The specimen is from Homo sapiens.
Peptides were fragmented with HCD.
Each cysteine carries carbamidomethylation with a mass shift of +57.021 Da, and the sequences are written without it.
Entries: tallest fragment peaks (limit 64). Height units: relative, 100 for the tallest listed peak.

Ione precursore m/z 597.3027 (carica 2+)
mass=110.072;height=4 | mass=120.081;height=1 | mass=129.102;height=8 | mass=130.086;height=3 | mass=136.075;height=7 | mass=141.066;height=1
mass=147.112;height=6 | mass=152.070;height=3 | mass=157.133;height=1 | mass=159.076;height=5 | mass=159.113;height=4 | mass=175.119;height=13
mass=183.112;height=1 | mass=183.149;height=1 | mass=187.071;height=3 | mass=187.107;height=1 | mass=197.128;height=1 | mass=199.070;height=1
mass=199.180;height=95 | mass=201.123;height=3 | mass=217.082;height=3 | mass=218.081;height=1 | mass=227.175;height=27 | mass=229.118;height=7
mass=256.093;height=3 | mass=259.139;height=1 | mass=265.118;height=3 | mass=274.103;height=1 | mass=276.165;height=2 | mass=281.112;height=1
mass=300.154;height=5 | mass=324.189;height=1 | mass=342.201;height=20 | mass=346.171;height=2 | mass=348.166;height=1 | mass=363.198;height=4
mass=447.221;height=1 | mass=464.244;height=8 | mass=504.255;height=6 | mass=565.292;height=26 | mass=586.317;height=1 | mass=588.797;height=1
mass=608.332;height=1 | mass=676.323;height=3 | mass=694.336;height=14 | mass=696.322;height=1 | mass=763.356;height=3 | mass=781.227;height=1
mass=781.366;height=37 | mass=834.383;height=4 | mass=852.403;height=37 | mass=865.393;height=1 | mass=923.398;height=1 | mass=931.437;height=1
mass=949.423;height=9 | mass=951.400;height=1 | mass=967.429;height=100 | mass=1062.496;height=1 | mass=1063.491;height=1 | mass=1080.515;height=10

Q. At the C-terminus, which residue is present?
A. Arginine, i.e. R.

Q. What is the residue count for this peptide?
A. A total of 11 residues.

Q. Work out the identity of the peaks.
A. y1 at 175.119 | y2 at 276.165 | y3 at 363.198 | y4 at 464.244 | y5 at 565.292 | y6 at 694.336 | y7 at 781.366 | y8 at 852.403 | y9 at 967.429 | y10 at 1080.515 | b2 at 227.175 | b3 at 342.201 | y2-NH3 at 259.139 | y3-NH3 at 346.171 | y4-NH3 at 447.221 | y6-H2O at 676.323 | y7-H2O at 763.356 | y9-H2O at 949.423 | y10-H2O at 1062.496 | y10-NH3 at 1063.491 | b3-H2O at 324.189 | a2 at 199.180 | int AS-H2O at 141.066 | int AS at 159.076 | int DA at 187.071 | int SE-H2O at 199.070 | int LD-CO at 201.123 | int SE at 217.082 | int LD at 229.118 | int DAS-H2O at 256.093 | int DAS at 274.103 | int LDA at 300.154

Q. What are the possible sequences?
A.
1. LLDASETTSTR | 99%

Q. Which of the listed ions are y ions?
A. y1, y2, y3, y4, y5, y6, y7, y8, y9 and y10.

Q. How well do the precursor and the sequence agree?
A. Referenced to the computed m/z of 597.3040, the error is -2.3 ppm.